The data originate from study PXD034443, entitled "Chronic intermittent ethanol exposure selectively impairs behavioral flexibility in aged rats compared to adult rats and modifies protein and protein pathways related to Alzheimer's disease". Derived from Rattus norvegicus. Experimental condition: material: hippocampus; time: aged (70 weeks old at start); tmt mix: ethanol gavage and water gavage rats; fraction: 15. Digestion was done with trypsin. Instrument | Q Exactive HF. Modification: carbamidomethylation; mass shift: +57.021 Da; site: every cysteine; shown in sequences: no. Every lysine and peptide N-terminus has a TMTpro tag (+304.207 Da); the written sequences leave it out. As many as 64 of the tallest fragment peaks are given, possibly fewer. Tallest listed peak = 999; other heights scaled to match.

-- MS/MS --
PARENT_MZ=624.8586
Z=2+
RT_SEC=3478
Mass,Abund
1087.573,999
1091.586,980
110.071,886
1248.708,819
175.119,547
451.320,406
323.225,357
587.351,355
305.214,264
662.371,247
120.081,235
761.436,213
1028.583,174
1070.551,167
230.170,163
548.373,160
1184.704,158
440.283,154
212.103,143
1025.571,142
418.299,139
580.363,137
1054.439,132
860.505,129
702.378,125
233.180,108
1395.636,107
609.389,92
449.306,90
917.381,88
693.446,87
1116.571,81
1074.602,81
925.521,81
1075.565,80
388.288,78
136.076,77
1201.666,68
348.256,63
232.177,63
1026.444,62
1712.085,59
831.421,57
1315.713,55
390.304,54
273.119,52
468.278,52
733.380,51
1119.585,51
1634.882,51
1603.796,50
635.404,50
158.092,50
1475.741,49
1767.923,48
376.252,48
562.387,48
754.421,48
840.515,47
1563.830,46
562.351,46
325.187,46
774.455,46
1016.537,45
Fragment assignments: 175.119 (y1+ +R); 587.351 (y5+); 702.378 (y6+ +D); 831.421 (y7+ +E); 418.299 (b1+ +L); 662.371 (b3+ +ED); 761.436 (b4+ +V); 860.505 (b5+ +V); 1074.602 (b7+ +VD); 158.092 (y1-NH3+); 273.119 (y2-NH3+); 390.304 (a1+); 1248.708 (precursor+); 305.214 (cleaved tag)
Hits: {"LEDVVVDR": "99%"}
PTMs: only the fixed ones
Theoretical neutral mass: 1247.7046 Da
Precursor mass error: -1.6 ppm
Share of listed intensity explained: 29%
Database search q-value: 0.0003
Source protein: Tyrosine-protein kinase Mer (Mertk, P57097)
Precursor neutral mass: 1247.703 Da
Order taken from the database: V6-D7